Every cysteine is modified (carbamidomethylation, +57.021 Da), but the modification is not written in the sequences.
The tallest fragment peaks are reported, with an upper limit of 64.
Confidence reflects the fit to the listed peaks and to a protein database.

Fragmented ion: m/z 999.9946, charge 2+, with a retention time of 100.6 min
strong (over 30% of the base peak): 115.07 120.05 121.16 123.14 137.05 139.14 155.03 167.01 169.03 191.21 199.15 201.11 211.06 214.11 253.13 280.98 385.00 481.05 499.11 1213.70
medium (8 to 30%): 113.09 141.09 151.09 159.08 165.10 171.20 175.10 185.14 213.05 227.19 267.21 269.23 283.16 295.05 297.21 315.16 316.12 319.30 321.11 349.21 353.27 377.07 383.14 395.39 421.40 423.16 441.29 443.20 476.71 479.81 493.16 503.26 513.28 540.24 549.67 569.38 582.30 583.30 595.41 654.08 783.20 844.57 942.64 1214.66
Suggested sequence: FM[+15.9949]WGTFPGCLADQLVLK (tentative)
Peak identities: 159.08 -> Imm-W | 267.21 -> a2 | 295.05 -> b2 | 481.05 -> b3 | 582.30 -> y5-H2O | 1213.70 -> y11 | 1214.66 -> y11 iso1

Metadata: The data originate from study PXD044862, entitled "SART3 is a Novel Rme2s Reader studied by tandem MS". The biological material was derived from Homo sapiens. The sample: strain: HEK293T; material: cells; extract: GFP-Trap immunoprecipitation. Proteins were subjected to digestion with trypsin. Instrument used: Orbitrap Fusion. Fragmentation used: HCD. MS2 resolution: low (0.5 m/z tolerance).